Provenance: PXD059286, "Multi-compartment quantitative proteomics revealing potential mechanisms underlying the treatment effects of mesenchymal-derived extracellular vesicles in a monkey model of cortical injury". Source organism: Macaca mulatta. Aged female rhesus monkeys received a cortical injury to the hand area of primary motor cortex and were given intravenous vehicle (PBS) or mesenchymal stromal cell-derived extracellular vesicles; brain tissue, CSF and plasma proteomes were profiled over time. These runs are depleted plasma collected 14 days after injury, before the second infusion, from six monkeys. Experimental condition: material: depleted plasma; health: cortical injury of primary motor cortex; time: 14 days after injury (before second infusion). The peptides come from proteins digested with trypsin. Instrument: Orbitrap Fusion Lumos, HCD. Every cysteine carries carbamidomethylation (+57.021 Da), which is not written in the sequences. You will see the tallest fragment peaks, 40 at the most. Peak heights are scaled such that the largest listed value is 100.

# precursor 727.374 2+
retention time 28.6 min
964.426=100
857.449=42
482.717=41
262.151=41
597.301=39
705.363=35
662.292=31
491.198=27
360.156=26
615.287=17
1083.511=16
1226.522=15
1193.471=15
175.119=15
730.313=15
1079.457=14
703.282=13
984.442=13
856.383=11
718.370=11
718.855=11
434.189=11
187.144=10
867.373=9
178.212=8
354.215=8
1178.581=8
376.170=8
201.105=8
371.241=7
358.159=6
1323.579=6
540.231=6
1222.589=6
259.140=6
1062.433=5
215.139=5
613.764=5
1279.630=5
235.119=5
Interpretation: TLRVQGSDYSATR - near certain, 99%
Modified residues: none | Elemental formula: C60H100N20O22 | Monoisotopic mass: 1452.7321 Da | Bond coverage: 7 of 12 | Neutral mass: 1452.733 Da
Explained peaks:
b8: 857.449
y5: 597.301
y10: 1083.511
y1: 175.119
y9: 984.442
y8: 856.383
precursor-H2O^2: 718.370
precursor-NH3^2: 718.855
a2: 187.144
b3-NH3: 354.215
b11: 1178.581
b3: 371.241
y11-NH3: 1222.589
y2-NH3: 259.140
b2: 215.139
b12: 1279.630
Probably co-isolated: MPFDPHDTHDSR (2+, m/z 727.81): y2 262.151, b3 376.170, b4 491.198, y5 615.287, y6 730.313, y7 867.373, y8 964.426, y9 1079.457, b10 1193.471, y10 1226.522, y11 1323.579